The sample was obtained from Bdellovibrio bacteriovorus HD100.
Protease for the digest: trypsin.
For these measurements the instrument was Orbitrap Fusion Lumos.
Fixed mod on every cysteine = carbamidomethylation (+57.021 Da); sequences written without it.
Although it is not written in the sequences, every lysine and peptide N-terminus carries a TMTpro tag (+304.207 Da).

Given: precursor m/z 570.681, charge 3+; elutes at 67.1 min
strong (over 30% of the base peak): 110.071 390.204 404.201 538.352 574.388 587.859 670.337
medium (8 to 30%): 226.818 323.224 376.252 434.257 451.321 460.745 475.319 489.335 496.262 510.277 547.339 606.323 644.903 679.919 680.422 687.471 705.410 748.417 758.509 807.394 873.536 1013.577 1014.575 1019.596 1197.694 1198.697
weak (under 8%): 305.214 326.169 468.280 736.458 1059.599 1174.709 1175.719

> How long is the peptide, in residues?
Peptide length = 11 residues.

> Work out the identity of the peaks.
305.214: cleaved tag
376.252: b1
451.321: y1
475.319: b2
538.352: y2
574.388: b3
687.471: b4
758.509: b5
873.536: b6
1059.599: b8

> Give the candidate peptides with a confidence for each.
AVVLADEGISK
Estimated confidence: 99%
Another precursor seems to contribute: YSDHIALPVEIEKR [z=4] - b3 670.337, y3 736.458, b4 807.394, y7 1174.709